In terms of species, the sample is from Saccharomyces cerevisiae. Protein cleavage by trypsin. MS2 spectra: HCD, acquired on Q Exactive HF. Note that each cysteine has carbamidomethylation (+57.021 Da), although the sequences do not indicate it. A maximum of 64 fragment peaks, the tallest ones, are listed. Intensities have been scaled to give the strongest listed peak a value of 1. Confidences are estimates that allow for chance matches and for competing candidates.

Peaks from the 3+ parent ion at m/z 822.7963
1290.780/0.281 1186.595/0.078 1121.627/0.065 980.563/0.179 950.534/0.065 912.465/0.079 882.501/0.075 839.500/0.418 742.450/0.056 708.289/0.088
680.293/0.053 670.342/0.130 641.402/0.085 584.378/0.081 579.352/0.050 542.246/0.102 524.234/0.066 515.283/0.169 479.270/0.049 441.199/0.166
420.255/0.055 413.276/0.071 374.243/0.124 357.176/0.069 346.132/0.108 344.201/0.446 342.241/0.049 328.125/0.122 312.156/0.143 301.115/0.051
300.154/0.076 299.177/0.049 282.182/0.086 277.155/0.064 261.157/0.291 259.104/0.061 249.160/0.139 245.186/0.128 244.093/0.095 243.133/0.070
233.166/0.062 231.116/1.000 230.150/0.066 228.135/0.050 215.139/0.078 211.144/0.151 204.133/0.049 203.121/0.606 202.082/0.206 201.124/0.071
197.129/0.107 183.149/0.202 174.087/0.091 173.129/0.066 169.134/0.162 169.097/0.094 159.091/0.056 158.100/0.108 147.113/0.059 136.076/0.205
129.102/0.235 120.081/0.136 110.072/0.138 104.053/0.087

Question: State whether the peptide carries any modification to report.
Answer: No modifications to list.

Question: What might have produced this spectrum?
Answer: {"MVIYPVDETKPILQPTGPLLGGK": 0.99}

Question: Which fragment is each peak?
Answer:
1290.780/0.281 [y(13)] 1186.595/0.078 [unassigned] 1121.627/0.065 [unassigned] 980.563/0.179 [y(19)++] 950.534/0.065 [y(10)-NH3] 912.465/0.079 [unassigned] 882.501/0.075 [y(17)++] 839.500/0.418 [y(9)] 742.450/0.056 [y(8)] 708.289/0.088 [unassigned]
680.293/0.053 [unassigned] 670.342/0.130 [int PVDETK] 641.402/0.085 [y(7)] 584.378/0.081 [y(6)] 579.352/0.050 [int PTGPLL] 542.246/0.102 [int PVDET] 524.234/0.066 [unassigned] 515.283/0.169 [unassigned] 479.270/0.049 [unassigned] 441.199/0.166 [int PVDE]
420.255/0.055 [y(9)++] 413.276/0.071 [unassigned] 374.243/0.124 [y(4)] 357.176/0.069 [unassigned] 346.132/0.108 [unassigned] 344.201/0.446 [b(3)] 342.241/0.049 [unassigned] 328.125/0.122 [unassigned] 312.156/0.143 [int PVD] 301.115/0.051 [unassigned]
300.154/0.076 [unassigned] 299.177/0.049 [unassigned] 282.182/0.086 [unassigned] 277.155/0.064 [int IY] 261.157/0.291 [y(3)] 259.104/0.061 [unassigned] 249.160/0.139 [int IY-CO] 245.186/0.128 [unassigned] 244.093/0.095 [unassigned] 243.133/0.070 [unassigned]
233.166/0.062 [unassigned] 231.116/1.000 [b(2)] 230.150/0.066 [int TK] 228.135/0.050 [int LGG] 215.139/0.078 [unassigned] 211.144/0.151 [int PI] 204.133/0.049 [y(2)] 203.121/0.606 [a(2)] 202.082/0.206 [unassigned] 201.124/0.071 [unassigned]
197.129/0.107 [int PV] 183.149/0.202 [int PI-CO] 174.087/0.091 [unassigned] 173.129/0.066 [unassigned] 169.134/0.162 [int PV-CO] 169.097/0.094 [unassigned] 159.091/0.056 [unassigned] 158.100/0.108 [unassigned] 147.113/0.059 [y(1)] 136.076/0.205 [Imm-Y]
129.102/0.235 [y(1)-H2O] 120.081/0.136 [unassigned] 110.072/0.138 [unassigned] 104.053/0.087 [Imm-M]